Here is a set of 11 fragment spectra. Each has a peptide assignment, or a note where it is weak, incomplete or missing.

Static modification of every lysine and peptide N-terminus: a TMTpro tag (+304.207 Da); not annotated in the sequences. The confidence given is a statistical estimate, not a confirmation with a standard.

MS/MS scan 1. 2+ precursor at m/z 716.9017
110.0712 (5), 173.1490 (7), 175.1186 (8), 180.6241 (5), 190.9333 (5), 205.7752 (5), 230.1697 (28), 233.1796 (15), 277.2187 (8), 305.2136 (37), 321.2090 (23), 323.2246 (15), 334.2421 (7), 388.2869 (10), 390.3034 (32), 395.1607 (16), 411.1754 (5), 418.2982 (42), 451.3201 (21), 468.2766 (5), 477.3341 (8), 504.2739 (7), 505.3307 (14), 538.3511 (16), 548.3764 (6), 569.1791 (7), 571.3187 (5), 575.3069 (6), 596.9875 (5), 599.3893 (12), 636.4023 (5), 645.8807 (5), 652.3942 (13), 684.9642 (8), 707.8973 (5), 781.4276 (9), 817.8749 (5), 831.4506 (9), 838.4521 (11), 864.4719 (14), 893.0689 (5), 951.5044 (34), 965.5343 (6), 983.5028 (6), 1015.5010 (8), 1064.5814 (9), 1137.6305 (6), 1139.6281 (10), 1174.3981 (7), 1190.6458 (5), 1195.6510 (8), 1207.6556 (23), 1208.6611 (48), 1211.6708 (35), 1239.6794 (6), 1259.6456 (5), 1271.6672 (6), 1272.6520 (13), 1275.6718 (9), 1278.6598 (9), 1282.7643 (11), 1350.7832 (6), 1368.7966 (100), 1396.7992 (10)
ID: ISM[Oxidation]ENSK (highly likely)
Molecular formula: C48[13C]14H107N11[15N]4O20S; Calculated monoisotopic mass: 1431.7889 Da; Precursor error: -0.0 ppm; Bond coverage: 5 of 6; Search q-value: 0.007; Source protein: 1-phosphatidylinositol 4,5-bisphosphate phosphodiesterase (Plcb4, Q91UZ1)
What each peak is:
110.0712 5 ?
173.1490 7 ?
175.1186 8 ?
180.6241 5 ?
190.9333 5 ?
205.7752 5 ?
230.1697 28 ?
233.1796 15 ?
277.2187 8 ?
305.2136 37 tag ion
321.2090 23 ?
323.2246 15 ?
334.2421 7 ?
388.2869 10 ?
390.3034 32 a_1
395.1607 16 ?
411.1754 5 ?
418.2982 42 b_1
451.3201 21 y_1
468.2766 5 ?
477.3341 8 a_2
504.2739 7 ?
505.3307 14 b_2
538.3511 16 y_2
548.3764 6 ?
569.1791 7 ?
571.3187 5 ?
575.3069 6 ?
596.9875 5 ?
599.3893 12 ?
636.4023 5 ?
645.8807 5 ?
652.3942 13 y_3
684.9642 8 ?
707.8973 5 p-H2O++
781.4276 9 ?
817.8749 5 ?
831.4506 9 b_5-CH4SO
838.4521 11 ?
864.4719 14 y_5-CH4SO
893.0689 5 ?
951.5044 34 y_6-CH4SO
965.5343 6 ?
983.5028 6 ?
1015.5010 8 y_6
1064.5814 9 ?
1137.6305 6 ?
1139.6281 10 ?
1174.3981 7 ?
1190.6458 5 ?
1195.6510 8 ?
1207.6556 23 ?
1208.6611 48 ?
1211.6708 35 ?
1239.6794 6 ?
1259.6456 5 ?
1271.6672 6 ?
1272.6520 13 ?
1275.6718 9 ?
1278.6598 9 ?
1282.7643 11 ?
1350.7832 6 ?
1368.7966 100 ?
1396.7992 10 ?

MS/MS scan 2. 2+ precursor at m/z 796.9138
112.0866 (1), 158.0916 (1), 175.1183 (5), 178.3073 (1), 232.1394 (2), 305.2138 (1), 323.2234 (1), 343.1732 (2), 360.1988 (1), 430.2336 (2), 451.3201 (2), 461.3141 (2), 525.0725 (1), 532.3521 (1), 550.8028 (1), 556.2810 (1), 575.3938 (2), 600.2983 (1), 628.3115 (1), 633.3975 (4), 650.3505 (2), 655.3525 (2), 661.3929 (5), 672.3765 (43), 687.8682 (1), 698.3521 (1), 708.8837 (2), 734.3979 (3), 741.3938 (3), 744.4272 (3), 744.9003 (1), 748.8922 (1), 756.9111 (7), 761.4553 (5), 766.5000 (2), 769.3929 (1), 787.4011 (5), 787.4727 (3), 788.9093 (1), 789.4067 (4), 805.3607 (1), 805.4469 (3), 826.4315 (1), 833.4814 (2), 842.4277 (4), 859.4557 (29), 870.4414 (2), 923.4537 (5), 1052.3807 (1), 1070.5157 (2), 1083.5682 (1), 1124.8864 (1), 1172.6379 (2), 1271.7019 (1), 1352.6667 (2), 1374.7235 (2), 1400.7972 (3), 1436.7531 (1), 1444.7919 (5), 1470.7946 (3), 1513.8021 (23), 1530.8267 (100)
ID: no peptide assigned

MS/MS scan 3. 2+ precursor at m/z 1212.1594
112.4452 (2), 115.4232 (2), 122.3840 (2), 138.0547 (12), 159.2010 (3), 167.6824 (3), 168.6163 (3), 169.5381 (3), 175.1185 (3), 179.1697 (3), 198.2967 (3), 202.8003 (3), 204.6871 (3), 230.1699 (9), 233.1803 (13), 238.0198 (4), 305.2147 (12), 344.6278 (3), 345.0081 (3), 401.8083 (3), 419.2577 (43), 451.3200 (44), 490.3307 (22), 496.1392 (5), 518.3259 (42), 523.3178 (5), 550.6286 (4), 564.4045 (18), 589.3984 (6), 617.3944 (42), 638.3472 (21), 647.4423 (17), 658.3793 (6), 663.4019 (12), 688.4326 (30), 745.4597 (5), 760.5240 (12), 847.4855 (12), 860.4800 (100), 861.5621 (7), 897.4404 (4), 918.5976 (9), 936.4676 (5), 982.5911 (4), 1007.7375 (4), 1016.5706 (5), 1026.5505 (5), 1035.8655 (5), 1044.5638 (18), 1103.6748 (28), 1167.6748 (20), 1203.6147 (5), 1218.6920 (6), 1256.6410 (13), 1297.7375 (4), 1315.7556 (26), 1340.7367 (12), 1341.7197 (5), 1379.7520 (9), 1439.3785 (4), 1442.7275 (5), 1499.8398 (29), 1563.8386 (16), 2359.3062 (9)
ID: unidentified

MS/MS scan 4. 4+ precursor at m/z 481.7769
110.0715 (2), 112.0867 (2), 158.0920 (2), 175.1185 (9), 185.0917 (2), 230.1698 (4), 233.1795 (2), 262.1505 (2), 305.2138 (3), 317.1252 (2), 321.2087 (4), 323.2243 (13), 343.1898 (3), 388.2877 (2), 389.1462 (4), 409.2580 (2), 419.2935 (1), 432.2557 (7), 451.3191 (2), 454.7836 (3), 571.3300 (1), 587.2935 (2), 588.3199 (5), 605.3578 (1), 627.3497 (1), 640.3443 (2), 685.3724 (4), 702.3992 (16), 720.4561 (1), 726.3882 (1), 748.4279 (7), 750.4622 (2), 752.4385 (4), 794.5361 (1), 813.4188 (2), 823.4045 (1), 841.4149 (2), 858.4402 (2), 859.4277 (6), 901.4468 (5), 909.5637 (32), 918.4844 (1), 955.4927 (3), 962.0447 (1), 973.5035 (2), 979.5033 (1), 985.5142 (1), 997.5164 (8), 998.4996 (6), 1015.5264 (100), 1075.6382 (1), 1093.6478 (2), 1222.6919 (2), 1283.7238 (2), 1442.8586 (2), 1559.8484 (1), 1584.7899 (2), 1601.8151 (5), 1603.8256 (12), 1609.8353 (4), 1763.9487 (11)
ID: GKDPSENRGISR (almost certain)
Molecular formula: C68[13C]14H140N22[15N]4O26; Calculated monoisotopic mass: 1923.0783 Da; Precursor error: +0.1 ppm; Bond coverage: 7 of 11; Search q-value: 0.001; Source protein: Band 4.1-like protein 2 (Epb41l2, O70318)
What each peak is:
110.0715 2 ?
112.0867 2 R-NH3 immonium
158.0920 2 y_1-NH3
175.1185 9 y_1
185.0917 2 internal PS
230.1698 4 ?
233.1795 2 ?
262.1505 2 y_2
305.2138 3 tag ion
317.1252 2 ?
321.2087 4 ?
323.2243 13 ?
343.1898 3 y_6-NH3++
388.2877 2 ?
389.1462 4 ?
409.2580 2 ?
419.2935 1 ?
432.2557 7 y_4
451.3191 2 ?
454.7836 3 ?
571.3300 1 y_5-NH3
587.2935 2 ?
588.3199 5 ?
605.3578 1 ?
627.3497 1 ?
640.3443 2 ?
685.3724 4 y_6-NH3
702.3992 16 y_6
720.4561 1 ?
726.3882 1 ?
748.4279 7 ?
750.4622 2 ?
752.4385 4 ?
794.5361 1 b_2
813.4188 2 ?
823.4045 1 ?
841.4149 2 ?
858.4402 2 ?
859.4277 6 ?
901.4468 5 y_8-NH3
909.5637 32 b_3
918.4844 1 ?
955.4927 3 ?
962.0447 1 ?
973.5035 2 ?
979.5033 1 ?
985.5142 1 ?
997.5164 8 y_9-H2O
998.4996 6 y_9-NH3
1015.5264 100 y_9
1075.6382 1 b_5-H2O
1093.6478 2 b_5
1222.6919 2 b_6
1283.7238 2 ?
1442.8586 2 ?
1559.8484 1 ?
1584.7899 2 ?
1601.8151 5 ?
1603.8256 12 ?
1609.8353 4 ?
1763.9487 11 ?

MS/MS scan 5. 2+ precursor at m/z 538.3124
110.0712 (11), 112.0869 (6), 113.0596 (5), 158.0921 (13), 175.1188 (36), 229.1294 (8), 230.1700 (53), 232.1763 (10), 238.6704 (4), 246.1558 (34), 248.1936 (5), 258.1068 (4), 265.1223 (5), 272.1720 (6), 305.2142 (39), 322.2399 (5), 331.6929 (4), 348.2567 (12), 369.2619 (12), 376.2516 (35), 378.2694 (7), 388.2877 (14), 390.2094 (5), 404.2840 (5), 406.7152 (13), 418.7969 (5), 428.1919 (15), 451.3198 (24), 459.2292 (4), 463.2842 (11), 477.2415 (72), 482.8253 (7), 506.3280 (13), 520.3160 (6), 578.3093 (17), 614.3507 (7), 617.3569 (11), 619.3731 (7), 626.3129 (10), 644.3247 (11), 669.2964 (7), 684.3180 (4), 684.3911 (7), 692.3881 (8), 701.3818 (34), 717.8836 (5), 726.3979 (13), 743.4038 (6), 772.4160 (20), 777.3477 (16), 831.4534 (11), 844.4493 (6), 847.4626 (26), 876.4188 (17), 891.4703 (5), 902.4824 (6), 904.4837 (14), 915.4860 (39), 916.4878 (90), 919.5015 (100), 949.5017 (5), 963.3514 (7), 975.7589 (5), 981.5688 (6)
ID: unidentified

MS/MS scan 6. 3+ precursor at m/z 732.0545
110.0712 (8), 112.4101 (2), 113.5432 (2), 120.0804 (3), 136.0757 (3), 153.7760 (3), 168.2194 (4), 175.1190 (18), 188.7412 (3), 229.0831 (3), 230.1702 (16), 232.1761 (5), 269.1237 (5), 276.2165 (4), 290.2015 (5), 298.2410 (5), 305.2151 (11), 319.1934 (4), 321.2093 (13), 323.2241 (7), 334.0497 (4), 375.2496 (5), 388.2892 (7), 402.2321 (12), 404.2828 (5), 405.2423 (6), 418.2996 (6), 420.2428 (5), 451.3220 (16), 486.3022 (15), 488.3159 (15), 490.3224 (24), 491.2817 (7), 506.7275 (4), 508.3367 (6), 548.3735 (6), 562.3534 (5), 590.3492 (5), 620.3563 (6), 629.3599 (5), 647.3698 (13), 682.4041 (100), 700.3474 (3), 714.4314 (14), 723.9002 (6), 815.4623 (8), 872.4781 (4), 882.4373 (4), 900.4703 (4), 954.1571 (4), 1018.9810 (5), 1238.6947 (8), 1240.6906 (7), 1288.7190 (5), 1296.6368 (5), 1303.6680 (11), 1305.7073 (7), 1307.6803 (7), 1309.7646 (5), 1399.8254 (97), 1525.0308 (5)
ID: no reliable match

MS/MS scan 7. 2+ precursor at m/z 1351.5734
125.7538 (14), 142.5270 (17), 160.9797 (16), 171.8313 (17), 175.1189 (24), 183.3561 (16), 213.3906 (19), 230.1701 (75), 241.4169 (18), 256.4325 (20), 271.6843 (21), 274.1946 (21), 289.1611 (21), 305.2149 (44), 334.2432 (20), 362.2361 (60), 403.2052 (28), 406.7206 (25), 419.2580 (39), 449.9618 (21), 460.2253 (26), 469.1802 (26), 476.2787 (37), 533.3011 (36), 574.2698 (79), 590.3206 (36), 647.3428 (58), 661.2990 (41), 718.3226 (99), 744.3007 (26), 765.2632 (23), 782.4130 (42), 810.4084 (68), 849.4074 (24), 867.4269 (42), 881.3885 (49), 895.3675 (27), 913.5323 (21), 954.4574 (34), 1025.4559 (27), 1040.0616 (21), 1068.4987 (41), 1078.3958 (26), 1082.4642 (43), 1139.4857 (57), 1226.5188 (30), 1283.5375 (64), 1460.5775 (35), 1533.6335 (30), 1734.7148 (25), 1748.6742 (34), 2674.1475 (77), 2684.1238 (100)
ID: no reliable match

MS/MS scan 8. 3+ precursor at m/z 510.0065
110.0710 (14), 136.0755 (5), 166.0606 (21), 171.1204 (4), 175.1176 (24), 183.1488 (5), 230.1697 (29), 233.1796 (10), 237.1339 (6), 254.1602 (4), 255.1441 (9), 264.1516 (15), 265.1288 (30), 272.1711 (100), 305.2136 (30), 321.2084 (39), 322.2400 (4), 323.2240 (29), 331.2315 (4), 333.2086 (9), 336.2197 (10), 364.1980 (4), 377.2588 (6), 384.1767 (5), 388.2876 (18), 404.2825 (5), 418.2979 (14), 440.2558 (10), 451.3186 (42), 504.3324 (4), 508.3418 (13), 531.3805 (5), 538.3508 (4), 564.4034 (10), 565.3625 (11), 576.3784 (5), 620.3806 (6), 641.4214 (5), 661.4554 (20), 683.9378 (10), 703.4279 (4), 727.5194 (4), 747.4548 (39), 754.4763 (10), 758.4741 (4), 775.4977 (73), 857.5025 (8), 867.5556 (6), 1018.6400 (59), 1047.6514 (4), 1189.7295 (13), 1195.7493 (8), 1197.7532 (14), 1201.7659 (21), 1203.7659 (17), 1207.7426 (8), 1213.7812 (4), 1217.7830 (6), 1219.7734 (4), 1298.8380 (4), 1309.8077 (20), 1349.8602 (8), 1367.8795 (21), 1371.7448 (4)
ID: none found

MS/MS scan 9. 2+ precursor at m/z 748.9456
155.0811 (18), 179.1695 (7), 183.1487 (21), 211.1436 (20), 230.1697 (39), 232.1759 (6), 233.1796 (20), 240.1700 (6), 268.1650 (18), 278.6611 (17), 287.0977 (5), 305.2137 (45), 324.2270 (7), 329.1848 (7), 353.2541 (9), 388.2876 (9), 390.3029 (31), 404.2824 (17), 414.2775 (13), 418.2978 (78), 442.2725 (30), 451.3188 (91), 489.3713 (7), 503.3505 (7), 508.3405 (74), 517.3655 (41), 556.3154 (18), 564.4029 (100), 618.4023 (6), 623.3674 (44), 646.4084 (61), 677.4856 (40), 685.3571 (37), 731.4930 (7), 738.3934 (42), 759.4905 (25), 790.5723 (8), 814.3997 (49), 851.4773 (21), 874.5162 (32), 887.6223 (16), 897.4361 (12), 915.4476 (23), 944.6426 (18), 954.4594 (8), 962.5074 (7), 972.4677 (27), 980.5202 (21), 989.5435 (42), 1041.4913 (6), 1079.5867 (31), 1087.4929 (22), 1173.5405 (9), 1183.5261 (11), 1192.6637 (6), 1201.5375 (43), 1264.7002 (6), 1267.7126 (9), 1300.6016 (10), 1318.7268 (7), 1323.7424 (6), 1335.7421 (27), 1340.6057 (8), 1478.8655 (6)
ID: none found

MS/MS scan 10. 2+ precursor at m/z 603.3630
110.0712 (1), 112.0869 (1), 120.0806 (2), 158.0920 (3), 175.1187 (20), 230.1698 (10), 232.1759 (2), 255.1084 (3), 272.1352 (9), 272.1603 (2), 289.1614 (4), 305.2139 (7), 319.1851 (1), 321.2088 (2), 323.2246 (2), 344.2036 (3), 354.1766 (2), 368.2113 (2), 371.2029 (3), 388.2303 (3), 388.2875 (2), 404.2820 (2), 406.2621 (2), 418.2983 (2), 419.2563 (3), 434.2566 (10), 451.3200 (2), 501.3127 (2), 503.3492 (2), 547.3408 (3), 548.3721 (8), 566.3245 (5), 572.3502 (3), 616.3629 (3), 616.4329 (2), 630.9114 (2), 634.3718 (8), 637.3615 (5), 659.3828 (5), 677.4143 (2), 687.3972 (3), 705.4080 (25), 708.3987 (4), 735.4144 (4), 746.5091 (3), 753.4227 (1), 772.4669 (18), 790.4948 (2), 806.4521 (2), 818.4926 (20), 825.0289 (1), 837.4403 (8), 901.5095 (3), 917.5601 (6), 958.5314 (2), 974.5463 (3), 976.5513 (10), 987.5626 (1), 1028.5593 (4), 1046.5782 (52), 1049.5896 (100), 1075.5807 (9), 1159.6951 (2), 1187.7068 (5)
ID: SEAIIVGGR (less likely); or ESAIIVGGR (less likely); or SEIAIVGGR (less likely)
The order of two neighbouring residues is in doubt.
What each peak is for the leading candidate:
110.0712 1 ?
112.0869 1 R-NH3 immonium
120.0806 2 ?
158.0920 3 y_1-NH3
175.1187 20 y_1
230.1698 10 ?
232.1759 2 ?
255.1084 3 ?
272.1352 9 y_3-NH3
272.1603 2 ?
289.1614 4 y_3
305.2139 7 tag ion
319.1851 1 ?
321.2088 2 ?
323.2246 2 ?
344.2036 3 ?
354.1766 2 ?
368.2113 2 ?
371.2029 3 y_4-NH3
388.2303 3 y_4
388.2875 2 ?
404.2820 2 ?
406.2621 2 ?
418.2983 2 ?
419.2563 3 ?
434.2566 10 ?
451.3200 2 ?
501.3127 2 y_5
503.3492 2 ?
547.3408 3 ?
548.3721 8 ?
566.3245 5 ?
572.3502 3 ?
616.3629 3 ?
616.4329 2 ?
630.9114 2 ?
634.3718 8 ?
637.3615 5 ?
659.3828 5 ?
677.4143 2 a_4
687.3972 3 b_4-H2O
705.4080 25 b_4
708.3987 4 ?
735.4144 4 ?
746.5091 3 ?
753.4227 1 ?
772.4669 18 ?
790.4948 2 a_5
806.4521 2 ?
818.4926 20 b_5
825.0289 1 ?
837.4403 8 ?
901.5095 3 ?
917.5601 6 b_6
958.5314 2 ?
974.5463 3 ?
976.5513 10 ?
987.5626 1 ?
1028.5593 4 ?
1046.5782 52 ?
1049.5896 100 ?
1075.5807 9 ?
1159.6951 2 ?
1187.7068 5 ?

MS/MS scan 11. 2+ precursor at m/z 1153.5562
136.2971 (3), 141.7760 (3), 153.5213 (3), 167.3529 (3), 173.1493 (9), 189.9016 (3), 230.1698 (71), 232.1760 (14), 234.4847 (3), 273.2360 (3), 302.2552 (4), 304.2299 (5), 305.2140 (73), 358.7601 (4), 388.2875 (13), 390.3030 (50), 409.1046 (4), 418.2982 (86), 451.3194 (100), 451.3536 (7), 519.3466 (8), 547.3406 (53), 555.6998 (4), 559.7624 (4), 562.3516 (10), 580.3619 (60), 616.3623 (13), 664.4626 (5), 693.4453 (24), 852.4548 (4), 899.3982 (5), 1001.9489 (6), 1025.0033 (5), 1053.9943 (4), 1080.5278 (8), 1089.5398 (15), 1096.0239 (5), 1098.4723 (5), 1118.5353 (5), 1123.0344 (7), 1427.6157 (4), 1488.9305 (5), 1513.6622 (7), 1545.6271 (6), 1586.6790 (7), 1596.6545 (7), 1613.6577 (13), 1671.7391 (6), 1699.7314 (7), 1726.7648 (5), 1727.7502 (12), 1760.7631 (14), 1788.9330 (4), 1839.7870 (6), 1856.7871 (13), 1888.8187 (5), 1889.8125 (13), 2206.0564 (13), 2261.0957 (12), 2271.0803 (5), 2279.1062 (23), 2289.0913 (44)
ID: none found

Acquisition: The biological material was derived from Mus musculus. The protease here was trypsin. The data come from Orbitrap Fusion Lumos.